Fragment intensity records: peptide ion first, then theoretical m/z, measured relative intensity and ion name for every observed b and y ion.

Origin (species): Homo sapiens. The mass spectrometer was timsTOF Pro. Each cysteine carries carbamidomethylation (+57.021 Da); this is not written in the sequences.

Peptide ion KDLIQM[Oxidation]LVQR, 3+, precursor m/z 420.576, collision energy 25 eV
m/z=244.13 | rel=0.34 | id=b2+
m/z=299.68 | rel=0.39 | id=b5++
m/z=303.18 | rel=1.00 | id=y2+
m/z=357.21 | rel=0.50 | id=b3+
m/z=402.25 | rel=0.45 | id=y3+
m/z=470.30 | rel=0.86 | id=b4+
m/z=515.33 | rel=0.56 | id=y4+
m/z=598.36 | rel=0.28 | id=b5+
m/z=662.37 | rel=0.37 | id=y5+
m/z=745.39 | rel=0.33 | id=b6+
m/z=858.48 | rel=0.22 | id=b7+

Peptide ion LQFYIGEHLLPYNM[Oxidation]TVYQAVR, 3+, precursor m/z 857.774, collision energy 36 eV
m/z=242.15 | rel=0.30 | id=b2+
m/z=274.19 | rel=0.23 | id=y2+
m/z=345.22 | rel=0.16 | id=y3+
m/z=389.22 | rel=0.42 | id=b3+
m/z=473.28 | rel=0.22 | id=y4+
m/z=492.25 | rel=0.15 | id=y8++
m/z=494.75 | rel=0.06 | id=b8++
m/z=549.27 | rel=0.38 | id=y9++
m/z=551.29 | rel=0.18 | id=b9++
m/z=552.28 | rel=0.03 | id=b4+
m/z=607.83 | rel=0.17 | id=b10++
m/z=630.81 | rel=0.08 | id=y10++
m/z=636.35 | rel=1.00 | id=y5+
m/z=656.36 | rel=0.35 | id=b11++
m/z=665.37 | rel=0.07 | id=b5+
m/z=679.33 | rel=0.90 | id=y11++
m/z=722.39 | rel=0.14 | id=b6+
m/z=735.41 | rel=0.42 | id=y6+
m/z=735.87 | rel=0.18 | id=y12++
m/z=737.89 | rel=0.14 | id=b12++
m/z=794.91 | rel=0.11 | id=b13++
m/z=836.46 | rel=0.35 | id=y7+
m/z=851.43 | rel=0.06 | id=b7+
m/z=860.95 | rel=0.11 | id=y14++
m/z=868.43 | rel=0.16 | id=b14++
m/z=918.95 | rel=0.25 | id=b15++
m/z=925.47 | rel=0.11 | id=y15++
m/z=953.98 | rel=0.12 | id=y16++
m/z=968.49 | rel=0.12 | id=b16++
m/z=983.50 | rel=0.06 | id=y8+
m/z=988.49 | rel=0.14 | id=b8+
m/z=1010.52 | rel=0.13 | id=y17++
m/z=1092.05 | rel=0.11 | id=y18++
m/z=1097.54 | rel=0.14 | id=y9+
m/z=1101.57 | rel=0.27 | id=b9+
m/z=1165.59 | rel=0.19 | id=y19++
m/z=1214.66 | rel=0.07 | id=b10+
m/z=1260.60 | rel=0.13 | id=y10+
m/z=1357.66 | rel=0.06 | id=y11+
m/z=1474.77 | rel=0.07 | id=b12+

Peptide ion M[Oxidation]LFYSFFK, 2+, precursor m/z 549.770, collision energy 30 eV
m/z=261.13 | rel=0.47 | id=b2+
m/z=294.18 | rel=0.57 | id=y2+
m/z=408.20 | rel=0.31 | id=b3+
m/z=441.25 | rel=0.40 | id=y3+
m/z=528.28 | rel=1.00 | id=y4+
m/z=691.34 | rel=0.42 | id=y5+
m/z=838.41 | rel=0.57 | id=y6+
m/z=951.50 | rel=0.40 | id=y7+

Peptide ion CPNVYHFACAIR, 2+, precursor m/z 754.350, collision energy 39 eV
m/z=258.09 | rel=0.53 | id=b2+
m/z=372.13 | rel=0.66 | id=b3+
m/z=471.20 | rel=1.00 | id=b4+
m/z=519.27 | rel=0.38 | id=y4+
m/z=590.31 | rel=0.74 | id=y5+
m/z=737.38 | rel=0.51 | id=y6+
m/z=874.44 | rel=0.26 | id=y7+
m/z=918.39 | rel=0.40 | id=b7+
m/z=989.43 | rel=0.34 | id=b8+
m/z=1037.50 | rel=0.23 | id=y8+

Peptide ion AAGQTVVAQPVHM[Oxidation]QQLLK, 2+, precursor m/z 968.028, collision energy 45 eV
m/z=429.21 | rel=1.00 | id=b5+
m/z=528.28 | rel=0.40 | id=b6+
m/z=627.35 | rel=0.65 | id=b7+
m/z=698.38 | rel=0.62 | id=b8+
m/z=826.44 | rel=0.69 | id=b9+
m/z=1012.56 | rel=0.15 | id=y8+
m/z=1109.61 | rel=0.41 | id=y9+
m/z=1237.67 | rel=0.54 | id=y10+
m/z=1407.78 | rel=0.29 | id=y12+

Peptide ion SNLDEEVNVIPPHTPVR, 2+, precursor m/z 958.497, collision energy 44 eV
m/z=371.24 | rel=0.23 | id=y3+
m/z=688.28 | rel=0.46 | id=b6+
m/z=706.40 | rel=0.25 | id=y6+
m/z=787.35 | rel=0.10 | id=b7+
m/z=803.45 | rel=0.51 | id=y7+
m/z=916.54 | rel=0.11 | id=y8+
m/z=1000.46 | rel=1.00 | id=b9+
m/z=1357.76 | rel=0.23 | id=y12+

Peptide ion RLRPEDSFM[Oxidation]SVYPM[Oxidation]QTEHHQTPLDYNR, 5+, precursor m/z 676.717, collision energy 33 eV
m/z=326.70 | rel=0.27 | id=b5++
m/z=384.21 | rel=0.23 | id=b6++
m/z=389.20 | rel=0.24 | id=y6++
m/z=426.29 | rel=0.28 | id=b3+
m/z=427.73 | rel=0.36 | id=b7++
m/z=439.72 | rel=0.17 | id=y7++
m/z=452.23 | rel=0.23 | id=y3+
m/z=501.26 | rel=0.95 | id=b8++
m/z=567.25 | rel=0.29 | id=y4+
m/z=574.78 | rel=0.66 | id=b9++
m/z=618.30 | rel=0.78 | id=b10++
m/z=640.81 | rel=0.32 | id=y10++
m/z=652.39 | rel=0.17 | id=b5+
m/z=667.83 | rel=0.33 | id=b11++
m/z=680.34 | rel=0.39 | id=y5+
m/z=705.33 | rel=0.18 | id=y11++
m/z=749.36 | rel=0.32 | id=b12++
m/z=755.86 | rel=0.11 | id=y12++
m/z=767.42 | rel=0.19 | id=b6+
m/z=777.39 | rel=1.00 | id=y6+
m/z=819.88 | rel=0.36 | id=y13++
m/z=871.41 | rel=0.23 | id=b14++
m/z=878.44 | rel=0.13 | id=y7+
m/z=893.40 | rel=0.32 | id=y14++
m/z=941.93 | rel=0.52 | id=y15++
m/z=1006.50 | rel=0.08 | id=y8+
m/z=1023.46 | rel=0.24 | id=y16++
m/z=1119.01 | rel=0.23 | id=b18++
m/z=1143.55 | rel=0.27 | id=y9+

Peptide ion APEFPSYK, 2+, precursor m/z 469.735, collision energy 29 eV
m/z=298.14 | rel=0.34 | id=b3+
m/z=310.18 | rel=0.23 | id=y2+
m/z=397.21 | rel=0.15 | id=y3+
m/z=445.21 | rel=0.18 | id=b4+
m/z=494.26 | rel=1.00 | id=y4+
m/z=641.33 | rel=0.71 | id=y5+
m/z=770.37 | rel=0.32 | id=y6+
m/z=867.42 | rel=0.15 | id=y7+

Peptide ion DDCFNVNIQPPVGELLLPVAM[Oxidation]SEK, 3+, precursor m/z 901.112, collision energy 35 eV
m/z=391.09 | rel=0.41 | id=b3+
m/z=445.74 | rel=0.56 | id=y8++
m/z=510.22 | rel=0.34 | id=y4+
m/z=652.20 | rel=0.62 | id=b5+
m/z=680.33 | rel=0.15 | id=y6+
m/z=751.27 | rel=0.57 | id=b6+
m/z=777.38 | rel=0.69 | id=y7+
m/z=798.44 | rel=1.00 | id=y15++
m/z=862.47 | rel=0.50 | id=y16++
m/z=865.31 | rel=0.55 | id=b7+
m/z=890.47 | rel=0.70 | id=y8+
m/z=978.40 | rel=0.57 | id=b8+
m/z=1003.55 | rel=0.12 | id=y9+
m/z=1106.46 | rel=0.22 | id=b9+
m/z=1116.63 | rel=0.46 | id=y10+
m/z=1585.70 | rel=0.25 | id=b14+

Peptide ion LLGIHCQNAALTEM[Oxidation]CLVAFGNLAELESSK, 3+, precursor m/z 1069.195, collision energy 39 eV
m/z=234.14 | rel=0.37 | id=y2+
m/z=321.18 | rel=0.60 | id=y3+
m/z=397.28 | rel=0.23 | id=b4+
m/z=450.22 | rel=0.53 | id=y4+
m/z=563.30 | rel=0.47 | id=y5+
m/z=597.80 | rel=0.60 | id=y11++
m/z=633.32 | rel=0.48 | id=y12++
m/z=682.86 | rel=0.54 | id=y13++
m/z=692.35 | rel=0.47 | id=y6+
m/z=711.36 | rel=0.11 | id=b13++
m/z=763.38 | rel=0.35 | id=y7+
m/z=784.88 | rel=0.41 | id=b14++
m/z=822.43 | rel=0.19 | id=b7+
m/z=864.90 | rel=0.63 | id=b15++
m/z=876.47 | rel=1.00 | id=y8+
m/z=892.93 | rel=0.31 | id=y16++
m/z=921.44 | rel=0.80 | id=b16++
m/z=957.45 | rel=0.50 | id=y17++
m/z=970.97 | rel=0.78 | id=b17++
m/z=990.51 | rel=0.29 | id=y9+
m/z=1006.49 | rel=0.08 | id=b18++
m/z=1007.51 | rel=0.22 | id=b9+
m/z=1007.98 | rel=0.44 | id=y18++
m/z=1047.53 | rel=0.40 | id=y10+
m/z=1064.52 | rel=0.76 | id=y19++
m/z=1078.55 | rel=0.19 | id=b10+
m/z=1080.03 | rel=0.18 | id=b19++
m/z=1100.04 | rel=0.63 | id=y20++
m/z=1108.54 | rel=0.50 | id=b20++
m/z=1165.56 | rel=0.17 | id=b21++
m/z=1191.63 | rel=0.21 | id=b11+
m/z=1194.60 | rel=0.27 | id=y11+
m/z=1257.62 | rel=0.08 | id=b23++
m/z=1265.64 | rel=0.31 | id=y12+
m/z=1292.68 | rel=0.37 | id=b12+
m/z=1364.71 | rel=0.28 | id=y13+
m/z=1378.68 | rel=0.16 | id=b25++
m/z=1443.20 | rel=0.28 | id=b26++
m/z=1568.76 | rel=0.36 | id=b14+

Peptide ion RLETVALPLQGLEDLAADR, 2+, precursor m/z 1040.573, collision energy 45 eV
m/z=399.24 | rel=0.84 | id=b3+
m/z=545.30 | rel=1.00 | id=y5+
m/z=660.33 | rel=0.92 | id=y6+
m/z=783.47 | rel=0.43 | id=b7+
m/z=959.48 | rel=0.95 | id=y9+
m/z=1200.62 | rel=0.90 | id=y11+
m/z=1297.67 | rel=0.57 | id=y12+
m/z=1420.82 | rel=0.18 | id=b13+
m/z=1535.84 | rel=0.64 | id=b14+

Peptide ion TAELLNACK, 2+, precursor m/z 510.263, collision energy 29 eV
m/z=302.13 | rel=0.44 | id=b3+
m/z=307.14 | rel=0.59 | id=y2+
m/z=378.18 | rel=0.40 | id=y3+
m/z=415.22 | rel=0.54 | id=b4+
m/z=492.22 | rel=0.25 | id=y4+
m/z=605.31 | rel=1.00 | id=y5+
m/z=642.35 | rel=0.36 | id=b6+
m/z=718.39 | rel=0.97 | id=y6+
m/z=847.43 | rel=0.45 | id=y7+
m/z=918.47 | rel=0.19 | id=y8+

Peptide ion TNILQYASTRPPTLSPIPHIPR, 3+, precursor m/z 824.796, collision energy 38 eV
m/z=216.10 | rel=0.37 | id=b2+
m/z=272.17 | rel=0.56 | id=y2+
m/z=329.18 | rel=0.95 | id=b3+
m/z=385.26 | rel=0.06 | id=y3+
m/z=415.26 | rel=0.50 | id=y7++
m/z=442.27 | rel=0.20 | id=b4+
m/z=458.77 | rel=0.31 | id=y8++
m/z=515.31 | rel=0.81 | id=y9++
m/z=570.32 | rel=0.53 | id=b5+
m/z=574.81 | rel=0.42 | id=b10++
m/z=619.37 | rel=0.81 | id=y5+
m/z=662.89 | rel=0.96 | id=y12++
m/z=722.38 | rel=0.42 | id=b13++
m/z=732.45 | rel=0.28 | id=y6+
m/z=733.39 | rel=0.31 | id=b6+
m/z=740.94 | rel=0.25 | id=y13++
m/z=791.46 | rel=0.21 | id=y14++
m/z=804.43 | rel=0.29 | id=b7+
m/z=822.44 | rel=0.39 | id=b15++
m/z=829.50 | rel=0.23 | id=y7+
m/z=834.98 | rel=0.86 | id=y15++
m/z=870.50 | rel=0.80 | id=y16++
m/z=870.97 | rel=0.47 | id=b16++
m/z=916.54 | rel=0.06 | id=y8+
m/z=952.03 | rel=0.61 | id=y17++
m/z=1016.06 | rel=1.00 | id=y18++
m/z=1029.62 | rel=0.38 | id=y9+
m/z=1072.60 | rel=0.49 | id=y19++
m/z=1129.14 | rel=0.36 | id=y20++
m/z=1130.67 | rel=0.27 | id=y10+
m/z=1148.61 | rel=0.36 | id=b10+
m/z=1149.63 | rel=0.26 | id=b21++
m/z=1186.17 | rel=0.13 | id=y21++
m/z=1324.77 | rel=0.15 | id=y12+

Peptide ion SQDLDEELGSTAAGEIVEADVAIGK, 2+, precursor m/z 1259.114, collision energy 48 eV
m/z=317.22 | rel=0.62 | id=y3+
m/z=331.12 | rel=0.76 | id=b3+
m/z=388.26 | rel=0.64 | id=y4+
m/z=444.21 | rel=0.49 | id=b4+
m/z=487.32 | rel=0.73 | id=y5+
m/z=559.24 | rel=0.52 | id=b5+
m/z=602.35 | rel=0.26 | id=y6+
m/z=673.39 | rel=0.65 | id=y7+
m/z=688.28 | rel=0.73 | id=b6+
m/z=802.43 | rel=1.00 | id=y8+
m/z=817.32 | rel=0.74 | id=b7+
m/z=901.50 | rel=0.15 | id=y9+
m/z=930.41 | rel=0.12 | id=b8+
m/z=987.43 | rel=0.38 | id=b9+
m/z=1014.58 | rel=0.43 | id=y10+
m/z=1074.46 | rel=0.31 | id=b10+
m/z=1143.63 | rel=0.53 | id=y11+
m/z=1175.51 | rel=0.76 | id=b11+
m/z=1200.65 | rel=0.13 | id=y12+
m/z=1246.54 | rel=0.58 | id=b12+
m/z=1271.68 | rel=0.43 | id=y13+
m/z=1317.58 | rel=0.50 | id=b13+
m/z=1443.77 | rel=0.29 | id=y15+
m/z=1503.64 | rel=0.43 | id=b15+